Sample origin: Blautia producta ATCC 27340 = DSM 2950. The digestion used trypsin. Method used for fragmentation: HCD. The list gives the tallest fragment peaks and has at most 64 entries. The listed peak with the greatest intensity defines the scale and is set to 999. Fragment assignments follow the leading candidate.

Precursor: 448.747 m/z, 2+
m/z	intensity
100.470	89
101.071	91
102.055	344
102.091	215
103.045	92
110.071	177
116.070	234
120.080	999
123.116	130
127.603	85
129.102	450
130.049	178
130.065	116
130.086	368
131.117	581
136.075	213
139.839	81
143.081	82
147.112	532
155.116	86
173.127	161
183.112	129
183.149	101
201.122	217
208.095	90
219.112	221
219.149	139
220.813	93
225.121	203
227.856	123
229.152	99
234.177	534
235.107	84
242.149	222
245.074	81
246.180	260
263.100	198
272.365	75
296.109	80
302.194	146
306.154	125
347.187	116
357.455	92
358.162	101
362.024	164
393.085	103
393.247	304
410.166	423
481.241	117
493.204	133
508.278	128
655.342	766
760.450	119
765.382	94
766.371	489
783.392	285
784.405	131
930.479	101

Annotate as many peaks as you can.
* 147.112 = y1
* 246.180 = y2
* 393.247 = y3
* 508.278 = y4
* 655.342 = y5
* 783.392 = y6
* 242.149 = b2
* 129.102 = y1-18
* 130.086 = y1-17
* 229.152 = y2-17
* 765.382 = y6-18
* 766.371 = y6-17
* 225.121 = b2-17
* 410.166 = internal-FDF
* 101.071 = immonium Q
* 120.080 = immonium F

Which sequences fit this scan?
LQFDFVK (99%)

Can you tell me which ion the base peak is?
Peak m/z 120.080 -> immonium F: the immonium ion of phenylalanine.